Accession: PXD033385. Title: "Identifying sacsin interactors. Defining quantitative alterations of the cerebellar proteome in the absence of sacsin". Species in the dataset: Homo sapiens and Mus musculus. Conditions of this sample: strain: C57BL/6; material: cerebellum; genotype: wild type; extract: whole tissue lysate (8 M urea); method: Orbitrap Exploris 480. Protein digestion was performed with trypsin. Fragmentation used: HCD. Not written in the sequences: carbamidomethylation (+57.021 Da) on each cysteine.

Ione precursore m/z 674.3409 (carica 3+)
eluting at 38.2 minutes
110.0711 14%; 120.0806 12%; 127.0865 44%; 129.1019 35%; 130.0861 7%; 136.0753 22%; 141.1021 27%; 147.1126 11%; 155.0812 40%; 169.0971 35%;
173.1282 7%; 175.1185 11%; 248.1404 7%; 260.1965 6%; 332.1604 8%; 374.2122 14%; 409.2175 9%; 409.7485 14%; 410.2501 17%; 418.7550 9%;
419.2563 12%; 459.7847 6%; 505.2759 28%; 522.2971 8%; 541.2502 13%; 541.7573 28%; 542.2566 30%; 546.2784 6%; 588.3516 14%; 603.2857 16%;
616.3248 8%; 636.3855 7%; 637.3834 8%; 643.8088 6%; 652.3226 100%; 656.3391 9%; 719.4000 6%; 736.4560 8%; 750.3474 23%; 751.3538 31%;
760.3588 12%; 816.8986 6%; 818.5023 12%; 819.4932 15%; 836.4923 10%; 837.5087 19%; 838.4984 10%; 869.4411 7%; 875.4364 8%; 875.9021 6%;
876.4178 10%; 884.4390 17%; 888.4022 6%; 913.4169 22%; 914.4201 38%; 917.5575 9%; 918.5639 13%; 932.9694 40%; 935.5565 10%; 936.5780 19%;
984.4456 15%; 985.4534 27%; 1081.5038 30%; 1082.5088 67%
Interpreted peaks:
- Imm-F, 120.0806
- y1-18, 129.1019
- y1-17, 130.0861
- y1, 147.1126
- a2, 248.1404
- y5, 588.3516
- y12-18^2+, 643.8088
- y6, 719.4000
- y14-18^2+, 751.3538
- y14^2+, 760.3588
- y15^2+, 816.8986
Call: QFIISQGPNTSEMPTSRK (75%)
Measured neutral mass: 2020.001 Da